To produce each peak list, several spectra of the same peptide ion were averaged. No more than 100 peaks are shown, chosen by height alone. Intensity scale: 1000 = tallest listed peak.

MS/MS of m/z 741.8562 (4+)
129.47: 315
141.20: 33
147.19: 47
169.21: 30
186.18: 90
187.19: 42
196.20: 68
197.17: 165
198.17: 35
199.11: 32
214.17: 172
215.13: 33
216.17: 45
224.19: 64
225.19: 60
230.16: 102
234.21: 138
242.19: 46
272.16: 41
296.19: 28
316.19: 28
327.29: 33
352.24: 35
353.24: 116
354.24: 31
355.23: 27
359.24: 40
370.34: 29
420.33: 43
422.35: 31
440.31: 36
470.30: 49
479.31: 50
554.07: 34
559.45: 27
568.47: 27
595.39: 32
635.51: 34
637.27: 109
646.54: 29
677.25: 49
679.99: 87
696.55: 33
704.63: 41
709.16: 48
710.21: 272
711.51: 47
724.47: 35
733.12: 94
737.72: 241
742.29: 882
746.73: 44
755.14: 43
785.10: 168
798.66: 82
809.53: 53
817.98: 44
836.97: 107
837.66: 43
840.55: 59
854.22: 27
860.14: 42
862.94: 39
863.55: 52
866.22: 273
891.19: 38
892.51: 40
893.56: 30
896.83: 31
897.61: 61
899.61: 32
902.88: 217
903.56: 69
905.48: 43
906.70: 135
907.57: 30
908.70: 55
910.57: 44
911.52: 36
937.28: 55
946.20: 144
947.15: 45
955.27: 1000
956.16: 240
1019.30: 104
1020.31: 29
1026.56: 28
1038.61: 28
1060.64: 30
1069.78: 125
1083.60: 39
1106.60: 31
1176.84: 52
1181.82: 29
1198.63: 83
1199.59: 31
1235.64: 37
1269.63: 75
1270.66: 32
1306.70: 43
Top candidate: QLQSGVDVTKPSESTTAENERGTEGESK - confident
Chemical formula: C119H198N36O52; Calculated monoisotopic mass: 2963.3956 Da; Intensity explained: 40%; Backbone bonds with an ion: 16 of 27; Order not fixed by the main ion series: Q1-L2, G5-V6, D7-V8, S14-T16, N19-E24, G25-E26
Interpreted peaks: 147.19 y1, 234.21 y2, 420.33 y4, 1106.60 y10, 1235.64 y11, 1306.70 y12, 798.66 y15^2, 862.94 y16^2, 906.70 y17^2, 955.27 y18^2, 637.27 y18^3, 1019.30 y19^2, 679.99 y19^3, 1069.78 y20^2, 785.10 y22^3, 836.97 y24^3, 242.19 b2, 370.34 b3, 216.17 y2-H2O, 352.24 b3-H2O, 353.24 b3-NH3, 710.21 b7-H2O, 214.17 a2, 946.20 y27^3 or y18-H2O^2, 737.72 parent-H2O^4

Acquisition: The sample was obtained from Zea mays. Fragmented by HCD. Fragment m/z values are accurate only to about 0.5.